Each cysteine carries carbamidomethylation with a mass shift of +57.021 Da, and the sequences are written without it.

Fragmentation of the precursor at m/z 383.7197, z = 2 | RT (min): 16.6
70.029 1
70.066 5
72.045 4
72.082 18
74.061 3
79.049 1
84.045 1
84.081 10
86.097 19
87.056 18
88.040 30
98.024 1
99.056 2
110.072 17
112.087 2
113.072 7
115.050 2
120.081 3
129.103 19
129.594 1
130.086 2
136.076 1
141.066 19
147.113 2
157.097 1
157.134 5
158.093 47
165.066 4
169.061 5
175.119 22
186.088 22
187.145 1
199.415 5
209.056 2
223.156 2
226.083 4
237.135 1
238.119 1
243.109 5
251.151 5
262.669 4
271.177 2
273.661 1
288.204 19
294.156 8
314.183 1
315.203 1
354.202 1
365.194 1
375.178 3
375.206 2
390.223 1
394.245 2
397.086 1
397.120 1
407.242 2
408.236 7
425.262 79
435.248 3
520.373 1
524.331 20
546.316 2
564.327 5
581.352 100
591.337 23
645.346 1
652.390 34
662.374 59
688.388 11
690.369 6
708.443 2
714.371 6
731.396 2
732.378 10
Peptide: NAGVHIR
Conf.: secure, 99%
Formula: C32H55N13O9
Mass error: +0.4 ppm
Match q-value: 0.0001
Neutral mass: 765.425 Da
Assignments:
581.352 → y5
425.262 → y3
158.093 → a2
652.390 → y6
186.088 → b2
175.119 → y1
524.331 → y4
129.103 → internal GV-CO
288.204 → y2
86.097 → imm. L/I
72.082 → imm. V
87.056 → a1
110.072 → imm. H
294.156 → internal GVH
408.236 → y3-NH3
243.109 → b3
564.327 → y5-NH3
169.061 → b2-NH3
251.151 → internal HI
262.669 → y4^2
226.083 → b3-NH3
112.087 → imm. R-NH3
223.156 → internal HI-CO
407.242 → internal GVHI
271.177 → y2-NH3
375.206 → prec-NH3^2
365.194 → internal AGVH
237.135 → internal VH
157.097 → internal GV

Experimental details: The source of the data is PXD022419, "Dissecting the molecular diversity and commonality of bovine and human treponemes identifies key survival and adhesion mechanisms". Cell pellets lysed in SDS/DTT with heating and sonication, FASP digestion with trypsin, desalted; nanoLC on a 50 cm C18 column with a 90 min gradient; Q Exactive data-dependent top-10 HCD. Experimental condition: organism: Treponema phagedenis; material: cell pellet. Digestion enzyme: trypsin. Mass spectrometer used: Q Exactive.